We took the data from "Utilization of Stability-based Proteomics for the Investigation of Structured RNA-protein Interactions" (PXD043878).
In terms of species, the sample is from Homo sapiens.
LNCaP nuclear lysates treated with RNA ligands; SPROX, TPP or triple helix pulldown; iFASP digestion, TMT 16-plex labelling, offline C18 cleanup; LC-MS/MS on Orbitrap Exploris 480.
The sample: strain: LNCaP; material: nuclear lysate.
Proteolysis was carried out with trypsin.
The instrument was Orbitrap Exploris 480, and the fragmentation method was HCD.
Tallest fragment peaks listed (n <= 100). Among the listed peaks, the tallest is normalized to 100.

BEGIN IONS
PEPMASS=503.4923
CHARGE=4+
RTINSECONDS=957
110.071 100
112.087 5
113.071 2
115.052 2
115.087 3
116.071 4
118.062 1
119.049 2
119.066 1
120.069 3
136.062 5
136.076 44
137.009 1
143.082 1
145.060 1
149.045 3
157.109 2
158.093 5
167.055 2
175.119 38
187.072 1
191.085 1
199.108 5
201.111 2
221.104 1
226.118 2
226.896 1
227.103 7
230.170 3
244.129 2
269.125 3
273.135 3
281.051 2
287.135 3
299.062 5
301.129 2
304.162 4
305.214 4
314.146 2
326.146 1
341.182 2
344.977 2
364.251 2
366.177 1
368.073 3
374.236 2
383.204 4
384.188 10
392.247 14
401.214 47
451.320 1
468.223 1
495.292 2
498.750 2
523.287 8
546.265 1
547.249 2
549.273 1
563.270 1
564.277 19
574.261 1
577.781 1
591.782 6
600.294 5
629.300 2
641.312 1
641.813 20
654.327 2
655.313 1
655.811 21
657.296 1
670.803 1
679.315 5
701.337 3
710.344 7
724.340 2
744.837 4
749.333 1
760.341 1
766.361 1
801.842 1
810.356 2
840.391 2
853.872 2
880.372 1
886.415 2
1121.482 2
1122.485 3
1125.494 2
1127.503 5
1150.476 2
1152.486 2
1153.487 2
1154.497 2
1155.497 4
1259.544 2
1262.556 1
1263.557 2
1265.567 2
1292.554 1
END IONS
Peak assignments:
ion	m/z
imm. H	110.07
imm. R-NH3	112.09
imm. Y	136.08
y1-H2O	157.11
y1-NH3	158.09
y1	175.12
internal GE	187.07
internal PE-CO	199.11
y3²⁺	201.11
internal PE	227.10
internal HY-CO	273.14
y2-NH3	287.14
internal HY	301.13
y2	304.16
tag ion	305.21
a1	364.25
y3-H2O	383.20
y3-NH3	384.19
b1	392.25
y3	401.21
a2	495.29
b6²⁺	498.75
b2	523.29
y4-H2O	546.27
y4-NH3	547.25
b7²⁺	563.27
y4	564.28
b8²⁺	591.78
b3	654.33
b9²⁺	655.81
y11-NH3²⁺	670.80
y11²⁺	679.32
y5	701.34
b10²⁺	724.34
y12²⁺	744.84
y13-NH3²⁺	801.84
y13²⁺	810.36
b5	840.39
y7	886.42
Peptide: [+304.2071]-SMMGEREGQHYPER 0.99
Chemical formula: C77[13C]7H132N24[15N]2O27S2
Error: +1.4 ppm
Cleavages seen: 12 of 13
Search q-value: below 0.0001
Protein: Scaffold attachment factor B1 (SAFB, Q15424)
Residues: 770-783
Organism: Homo sapiens
Order not fixed by the main ion series: G4-E5